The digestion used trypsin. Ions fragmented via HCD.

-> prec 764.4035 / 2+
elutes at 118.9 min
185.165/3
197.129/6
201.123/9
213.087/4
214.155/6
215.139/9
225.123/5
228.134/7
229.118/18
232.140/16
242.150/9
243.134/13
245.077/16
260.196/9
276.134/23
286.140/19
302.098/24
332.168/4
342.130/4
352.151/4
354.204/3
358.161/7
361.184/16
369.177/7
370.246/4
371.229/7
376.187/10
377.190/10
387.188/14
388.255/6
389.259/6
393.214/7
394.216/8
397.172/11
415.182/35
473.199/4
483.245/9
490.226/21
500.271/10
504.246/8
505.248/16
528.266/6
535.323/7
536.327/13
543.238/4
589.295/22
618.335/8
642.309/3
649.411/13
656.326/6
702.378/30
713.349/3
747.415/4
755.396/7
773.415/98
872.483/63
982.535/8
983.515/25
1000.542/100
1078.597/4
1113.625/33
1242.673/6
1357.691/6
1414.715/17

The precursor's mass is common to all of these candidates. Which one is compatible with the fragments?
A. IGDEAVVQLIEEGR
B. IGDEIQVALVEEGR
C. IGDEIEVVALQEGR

B, peptide IGDEIQVALVEEGR.

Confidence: firm, 99%
Peak identities: 1000.542 [y9] | 773.415 [y7] | 872.483 [y8] | 415.182 [b4] | 1113.625 [y10] | 702.378 [y6] | 983.515 [y9-NH3] | 302.098 [internal-GDE] | 589.295 [y5] | 490.226 [y4] | 286.140 [b3] | 229.118 [internal-VE] | 1414.715 [y13] | 232.140 [y2] | 245.077 [internal-DE] | 361.184 [y3] | 387.188 [a4] | 243.134 [internal-EI] | 397.172 [b4-H2O] | 500.271 [a5] | 215.139 [internal-EI-CO] | 242.150 [internal-IQ] | 201.123 [internal-VE-CO] | 982.535 [y9-H2O] | 228.134 [internal-QV] | 358.161 [internal-DEI] | 755.396 [b7] | 1242.673 [y11] | 1357.691 [y12] | 214.155 [internal-IQ-CO] | 528.266 [b5] | 656.326 [b6] | 225.123 [internal-EI-H2O] | 473.199 [y4-NH3]